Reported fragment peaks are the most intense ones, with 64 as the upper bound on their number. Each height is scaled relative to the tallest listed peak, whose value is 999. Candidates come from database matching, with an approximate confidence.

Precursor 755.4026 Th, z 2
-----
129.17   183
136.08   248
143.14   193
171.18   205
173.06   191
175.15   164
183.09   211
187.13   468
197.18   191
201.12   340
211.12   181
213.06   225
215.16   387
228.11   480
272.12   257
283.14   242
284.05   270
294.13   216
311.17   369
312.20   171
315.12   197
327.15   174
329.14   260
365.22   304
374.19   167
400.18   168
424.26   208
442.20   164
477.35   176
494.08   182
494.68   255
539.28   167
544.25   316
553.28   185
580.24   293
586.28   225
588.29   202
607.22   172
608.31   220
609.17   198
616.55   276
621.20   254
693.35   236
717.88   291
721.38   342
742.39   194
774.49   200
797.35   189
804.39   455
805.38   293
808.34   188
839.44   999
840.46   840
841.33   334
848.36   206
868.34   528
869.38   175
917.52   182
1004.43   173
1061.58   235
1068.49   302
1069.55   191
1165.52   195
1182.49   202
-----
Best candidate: ITLNSIFLNEAM[Oxidation]K
Reliability: 0.99
Mods: oxidation on M12; Chemical formula: C67H112N16O21S; Calculated monoisotopic mass: 1508.7909 Da; Share of listed intensity explained: 24%; Source protein: Methionine synthase (Tery_2492, Q111X5); Organism: Trichodesmium erythraeum; Measured neutral mass: 1508.791 Da; Stretches of unproven order: I1-T2, S5-I6, N9-E10, M12-K13
Identified fragments: 129.17 y1-18 | 187.13 a2 | 197.18 b2-18 | 215.16 b2 | 294.13 y2 | 365.22 y3 | 424.26 b4-18 | 442.20 b4 | 608.31 y5 | 721.38 y6 | 868.34 y7 | 869.38 y7 13C | 1068.49 y9 | 1069.55 y9 13C | 1182.49 y10

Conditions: Taxonomy: Trichodesmium erythraeum IMS101. Recorded for this sample: strain: IMS101. Protease used: trypsin. The instrument used was Orbitrap Fusion. Fragments were measured at unit resolution, so match them within 0.5 m/z.